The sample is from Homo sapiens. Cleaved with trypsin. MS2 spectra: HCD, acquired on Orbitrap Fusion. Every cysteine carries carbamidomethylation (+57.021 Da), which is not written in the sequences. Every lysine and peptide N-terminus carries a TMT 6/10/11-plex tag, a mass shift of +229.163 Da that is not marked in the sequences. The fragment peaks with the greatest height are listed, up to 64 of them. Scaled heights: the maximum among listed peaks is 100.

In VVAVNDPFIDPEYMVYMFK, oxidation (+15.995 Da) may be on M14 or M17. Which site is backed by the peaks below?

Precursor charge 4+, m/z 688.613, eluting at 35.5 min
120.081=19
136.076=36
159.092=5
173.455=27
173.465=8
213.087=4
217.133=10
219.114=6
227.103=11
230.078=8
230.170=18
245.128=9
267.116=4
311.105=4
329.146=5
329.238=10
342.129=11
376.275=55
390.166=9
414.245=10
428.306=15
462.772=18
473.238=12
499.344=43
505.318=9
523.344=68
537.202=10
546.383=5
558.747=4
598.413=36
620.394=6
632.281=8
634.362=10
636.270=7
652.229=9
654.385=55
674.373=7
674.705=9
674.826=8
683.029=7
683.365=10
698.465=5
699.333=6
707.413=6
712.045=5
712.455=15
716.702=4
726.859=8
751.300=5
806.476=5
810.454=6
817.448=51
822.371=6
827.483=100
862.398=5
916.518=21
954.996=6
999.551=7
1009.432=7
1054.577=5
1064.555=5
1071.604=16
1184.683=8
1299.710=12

The ion evidence from y3 at 654.385, y4 at 817.448 and y5 at 916.518 matches a modified M14 and not a modification on M17. It sits on M14: VVAVNDPFIDPEYM[Oxidation]VYMFK.

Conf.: 0.99
Fragment annotation:
  376.28 y1
  523.34 y2
  654.39 y3
  817.45 y4
  916.52 y5
  726.86 y9^2
  329.24 b1
  428.31 b2
  499.34 b3
  598.41 b4
  712.46 b5
  827.48 b6
  1071.60 b8
  1184.68 b9
  1299.71 b10
  999.55 y6-CH4SO
  810.45 b6-NH3
  1054.58 b8-NH3
  213.09 int DP
  217.13 int PF-CO
  227.10 int PE
  230.08 int ND
  245.13 int PF
  311.11 int YM[Oxidation]
  329.15 int VND
  342.13 int DPE
  390.17 int PEY
  473.24 int DPFI
  537.20 int PEYM[Oxidation]
  636.27 int PEYM[Oxidation]V
  699.33 int PFIDPE
  120.08 immonium F
  136.08 immonium Y
  230.17 cleaved tag